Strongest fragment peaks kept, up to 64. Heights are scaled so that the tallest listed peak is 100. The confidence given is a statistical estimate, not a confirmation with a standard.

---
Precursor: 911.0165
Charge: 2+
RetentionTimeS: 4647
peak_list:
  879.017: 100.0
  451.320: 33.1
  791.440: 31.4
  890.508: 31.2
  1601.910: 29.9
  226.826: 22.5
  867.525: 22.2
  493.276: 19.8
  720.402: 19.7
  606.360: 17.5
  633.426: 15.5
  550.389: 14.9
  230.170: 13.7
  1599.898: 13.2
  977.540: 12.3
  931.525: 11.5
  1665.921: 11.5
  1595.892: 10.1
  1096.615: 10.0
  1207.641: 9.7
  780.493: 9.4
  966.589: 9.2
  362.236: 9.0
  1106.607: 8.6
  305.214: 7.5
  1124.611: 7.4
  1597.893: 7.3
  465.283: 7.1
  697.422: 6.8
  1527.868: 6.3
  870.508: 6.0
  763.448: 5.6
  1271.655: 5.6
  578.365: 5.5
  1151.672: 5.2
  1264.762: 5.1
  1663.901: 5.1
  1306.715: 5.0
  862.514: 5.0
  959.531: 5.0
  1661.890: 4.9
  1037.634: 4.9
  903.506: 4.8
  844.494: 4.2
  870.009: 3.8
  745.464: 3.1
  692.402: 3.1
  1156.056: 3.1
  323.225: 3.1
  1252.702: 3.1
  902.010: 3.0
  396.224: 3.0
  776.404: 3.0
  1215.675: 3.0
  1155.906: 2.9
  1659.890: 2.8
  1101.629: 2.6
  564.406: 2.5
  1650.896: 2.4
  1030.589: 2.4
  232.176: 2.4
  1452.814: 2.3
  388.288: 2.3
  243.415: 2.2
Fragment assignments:
451.320  y1
550.389  y2
697.422  y3
844.494  y4
931.525  y5
1030.589  y6
1101.629  y7
1215.675  y8
362.236  b1
493.276  b2
606.360  b3
720.402  b4
791.440  b5
890.508  b6
977.540  b7
1124.611  b8
1271.655  b9
633.426  y3-CH4SO
780.493  y4-CH4SO
867.525  y5-CH4SO
966.589  y6-CH4SO
1037.634  y7-CH4SO
1151.672  y8-CH4SO
1264.762  y9-CH4SO
959.531  b7-H2O
1106.607  b8-H2O
1207.641  b9-CH4SO
1306.715  b10-CH4SO
465.283  a2
578.365  a3
763.448  a5
862.514  a6
1096.615  a8
879.017  precursor-CH4SO^2+
902.010  precursor-H2O^2+
305.214  intact tag
Assignment: [TMTpro]-GMINAVSFM[Oxidation]VK[TMTpro]
Match probability: 99%
Other contenders: -
Modifications: a TMTpro tag on the N-terminus, oxidation on M9 and a TMTpro tag on K11; Matched intensity: 72%; Observed mass: 1820.018 Da; Order not shown by the fragments: none

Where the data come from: Proteolysis: trypsin. Mass spectrometer: Orbitrap Fusion Lumos.